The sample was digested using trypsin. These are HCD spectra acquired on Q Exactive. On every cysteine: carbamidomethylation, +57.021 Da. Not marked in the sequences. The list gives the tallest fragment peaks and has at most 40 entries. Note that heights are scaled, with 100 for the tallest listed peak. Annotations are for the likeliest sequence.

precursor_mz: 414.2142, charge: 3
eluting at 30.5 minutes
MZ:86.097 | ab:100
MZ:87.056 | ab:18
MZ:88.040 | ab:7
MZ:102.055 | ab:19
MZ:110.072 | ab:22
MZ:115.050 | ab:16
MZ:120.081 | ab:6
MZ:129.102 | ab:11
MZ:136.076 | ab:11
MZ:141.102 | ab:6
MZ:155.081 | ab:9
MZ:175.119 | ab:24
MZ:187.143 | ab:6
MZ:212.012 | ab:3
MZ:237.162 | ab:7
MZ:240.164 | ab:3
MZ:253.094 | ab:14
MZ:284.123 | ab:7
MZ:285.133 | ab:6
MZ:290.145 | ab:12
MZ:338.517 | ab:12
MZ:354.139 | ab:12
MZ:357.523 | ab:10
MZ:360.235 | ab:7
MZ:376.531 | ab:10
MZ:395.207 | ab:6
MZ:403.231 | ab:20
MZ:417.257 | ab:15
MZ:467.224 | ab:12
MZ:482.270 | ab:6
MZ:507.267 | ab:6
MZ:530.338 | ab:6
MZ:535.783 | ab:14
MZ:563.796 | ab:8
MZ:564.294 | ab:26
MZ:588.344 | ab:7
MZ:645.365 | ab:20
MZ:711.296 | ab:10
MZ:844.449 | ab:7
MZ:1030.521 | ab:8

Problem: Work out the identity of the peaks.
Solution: {"175.119": "y1", "417.257": "y2", "530.338": "y3", "645.365": "y4", "253.094": "b2", "354.139": "b3", "467.224": "b4", "711.296": "b6", "86.097": "immonium L/I", "88.040": "immonium D", "102.055": "immonium E", "110.072": "immonium H"}

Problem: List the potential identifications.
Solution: HDTLEDIK[GG]R, probability 99%

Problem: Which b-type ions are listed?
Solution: b2, b3, b4 and b6.

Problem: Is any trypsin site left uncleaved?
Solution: Missed cleavages: none.

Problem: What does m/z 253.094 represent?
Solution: m/z 253.094 = b2; the first 2 residues (HD), charge 1+.

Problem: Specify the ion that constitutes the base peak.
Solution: m/z 86.097: immonium L/I, the immonium ion of leucine or isoleucine.